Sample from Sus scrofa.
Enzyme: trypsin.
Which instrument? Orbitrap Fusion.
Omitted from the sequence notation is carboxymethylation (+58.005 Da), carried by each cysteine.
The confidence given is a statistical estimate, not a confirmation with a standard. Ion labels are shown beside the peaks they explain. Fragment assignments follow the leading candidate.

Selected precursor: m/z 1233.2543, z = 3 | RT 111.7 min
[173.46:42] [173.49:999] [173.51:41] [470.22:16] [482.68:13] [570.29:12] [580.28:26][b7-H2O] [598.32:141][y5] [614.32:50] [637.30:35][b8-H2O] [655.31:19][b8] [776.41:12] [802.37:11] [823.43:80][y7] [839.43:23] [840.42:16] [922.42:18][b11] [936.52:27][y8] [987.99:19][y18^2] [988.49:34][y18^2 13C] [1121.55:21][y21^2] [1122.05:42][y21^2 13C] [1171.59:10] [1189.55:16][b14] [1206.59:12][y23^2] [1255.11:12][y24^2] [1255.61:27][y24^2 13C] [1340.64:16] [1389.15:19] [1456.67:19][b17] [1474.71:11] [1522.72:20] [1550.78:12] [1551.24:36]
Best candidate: TGDAGPVGPP(ox)GPP(ox)GPP(ox)GPP(ox)GPPSGGFDFSFLPQPPQEK
Probability: 0.35
Runners-up: another sequence or form, 0.65